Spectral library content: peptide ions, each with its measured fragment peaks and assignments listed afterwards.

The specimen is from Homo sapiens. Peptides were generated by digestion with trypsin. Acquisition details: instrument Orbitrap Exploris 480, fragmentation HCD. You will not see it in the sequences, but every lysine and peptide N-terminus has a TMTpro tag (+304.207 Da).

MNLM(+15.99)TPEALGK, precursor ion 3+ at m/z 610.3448
110.071 58
120.081 49
136.076 44
158.093 9
159.092 8
175.119 41
183.113 8
199.108 26
211.108 14
227.103 37
230.170 26
233.180 12
261.090 11
298.140 20 internal-PEA
305.214 32 cleaved tag
323.225 8
325.151 100
375.134 8
380.193 22
388.288 20
418.299 8
436.255 17 b1
449.760 8
451.320 59 y1
456.191 13
480.257 8
497.283 45
508.341 65 y2
522.357 43
550.297 57 b2
621.425 20 y3
635.388 14 a3
635.441 27
663.382 46 b3
692.463 12 y4
746.421 12 b4-CH4SO
810.416 12 b4
871.409 10
911.464 10 b5
918.559 8 y6
How sure: almost certain

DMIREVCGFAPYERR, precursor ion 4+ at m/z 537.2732
110.071 38
112.087 16 Imm-R-NH3
115.087 4
120.081 100 Imm-F
136.076 21 Imm-Y
158.093 5 y1-NH3
166.114 18 y2^2+
175.119 48 y1
201.123 5
230.170 11
233.129 5
269.125 4
305.215 19 cleaved tag
314.194 7 y2-NH3
322.188 8
323.225 6
352.180 5 y5-NH3^2+
360.693 15 y5^2+
388.288 9
406.262 5
418.298 9
420.242 17 b1
436.255 10
451.320 23
452.250 6
505.331 7
551.280 8 b2
564.277 6
565.300 11
576.289 7
604.807 14 b8^2+
606.300 11 y4-NH3
660.347 7
664.341 8
678.346 6 b9^2+
703.352 19 y5-NH3
720.379 10 y5
774.390 5 y6-NH3
789.375 5
855.493 6
How sure: almost certain

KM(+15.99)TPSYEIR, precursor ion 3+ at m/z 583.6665
110.071 19
112.087 9 Imm-R-NH3
136.076 25 Imm-Y
158.093 17 y1-NH3
175.119 78 y1
230.170 30
233.181 13
271.177 13 y2-NH3
276.216 16
288.203 94 y2
305.215 21 cleaved tag
348.257 16
355.264 35
369.262 10 b1^2+
376.288 17
388.288 13
461.305 8
477.198 12 internal-PSYE
553.347 12
562.334 18 p-CH4SO^3+
699.401 10
762.373 12
762.426 16
762.929 31
764.391 100 y6
764.936 27
765.939 29
848.416 9 y7-NH3
865.441 19 y7
948.479 22 y8-CH4SO
1346.693 9
1357.730 8
1358.730 9
1362.717 29
1364.716 47
1368.738 16
1370.737 31
1372.744 35
1374.753 50
1376.755 29
How sure: almost certain